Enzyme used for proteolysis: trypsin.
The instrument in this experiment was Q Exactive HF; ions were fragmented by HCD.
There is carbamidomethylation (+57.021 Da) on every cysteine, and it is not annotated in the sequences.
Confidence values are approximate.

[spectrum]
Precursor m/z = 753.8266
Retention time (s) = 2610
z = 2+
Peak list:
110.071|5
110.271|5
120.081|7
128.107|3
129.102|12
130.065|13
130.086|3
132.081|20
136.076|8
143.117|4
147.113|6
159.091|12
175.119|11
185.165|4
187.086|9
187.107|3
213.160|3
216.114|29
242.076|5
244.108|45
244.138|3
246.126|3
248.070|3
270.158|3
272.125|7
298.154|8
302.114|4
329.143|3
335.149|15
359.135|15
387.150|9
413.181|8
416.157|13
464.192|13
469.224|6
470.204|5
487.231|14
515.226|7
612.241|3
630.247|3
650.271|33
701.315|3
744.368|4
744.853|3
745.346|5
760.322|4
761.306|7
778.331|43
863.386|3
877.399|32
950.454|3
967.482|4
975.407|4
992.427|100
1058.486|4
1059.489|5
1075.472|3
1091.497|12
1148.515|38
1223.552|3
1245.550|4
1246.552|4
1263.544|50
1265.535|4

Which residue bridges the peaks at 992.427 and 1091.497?
A difference of 99.070 is observed; it matches valine (V), residue mass 99.068.

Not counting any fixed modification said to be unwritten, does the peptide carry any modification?
None to report.

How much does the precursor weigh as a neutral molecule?
Multiplying (m/z − 1.00728) by 2 gives a neutral mass of 1505.639 Da.

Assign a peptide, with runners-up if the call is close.
GWDGVDVQWECR
Probability correct: 0.99

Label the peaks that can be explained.
| m/z | ion |
|---|---|
| 159.091 | immonium W |
| 175.119 | y1 |
| 216.114 | a2 |
| 244.108 | b2 |
| 272.125 | DGV internal |
| 302.114 | WD internal |
| 335.149 | y2 |
| 359.135 | b3 |
| 387.150 | DGVD internal |
| 416.157 | b4 |
| 464.192 | y3 |
| 487.231 | a5 |
| 515.226 | b5 |
| 612.241 | b6-H2O |
| 630.247 | b6 |
| 650.271 | y4 |
| 760.322 | y5-H2O |
| 761.306 | y5-NH3 |
| 778.331 | y5 |
| 877.399 | y6 |
| 975.407 | y7-NH3 |
| 992.427 | y7 |
| 1091.497 | y8 |
| 1148.515 | y9 |
| 1263.544 | y10 |